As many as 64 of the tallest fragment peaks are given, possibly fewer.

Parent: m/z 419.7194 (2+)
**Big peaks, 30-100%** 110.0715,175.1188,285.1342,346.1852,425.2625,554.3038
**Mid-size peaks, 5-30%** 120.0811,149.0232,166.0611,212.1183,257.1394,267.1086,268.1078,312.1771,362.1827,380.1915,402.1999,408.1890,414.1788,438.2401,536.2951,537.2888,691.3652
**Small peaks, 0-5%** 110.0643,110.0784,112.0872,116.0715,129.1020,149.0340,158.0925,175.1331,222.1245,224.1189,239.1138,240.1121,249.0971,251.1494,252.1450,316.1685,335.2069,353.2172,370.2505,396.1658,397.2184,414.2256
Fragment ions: y1 at 175.1188; y2 at 312.1771; y3 at 425.2625; y4 at 554.3038; y5 at 691.3652; y5++ at 346.1852; b2 at 285.1342; b3 at 414.1788; y1-NH3 at 158.0925; y4-H2O at 536.2951; b3-H2O at 396.1658; a2 at 257.1394; internal HE-CO at 239.1138; internal HE-H2O at 249.0971; internal LH at 251.1494; internal HE at 267.1086; internal HEL-H2O at 362.1827; internal HEL at 380.1915; imm H at 110.0715; imm R-NH3 at 112.0872; imm F at 120.0811
Likeliest peptide: FHELHR, high
Elemental formula: C38H55N13O9 | Calculated mass: 837.4246 Da | Backbone bonds with an ion: 5 of 5 | Protein match: Protein kinase C and casein kinase substrate in neurons protein 3 (PACSIN3, Q9UKS6) | Position in protein: 261-266 | Neutral mass: 837.424 Da

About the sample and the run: This sample is of Homo sapiens origin. The peptides result from digestion with trypsin. Fragmentation used: HCD.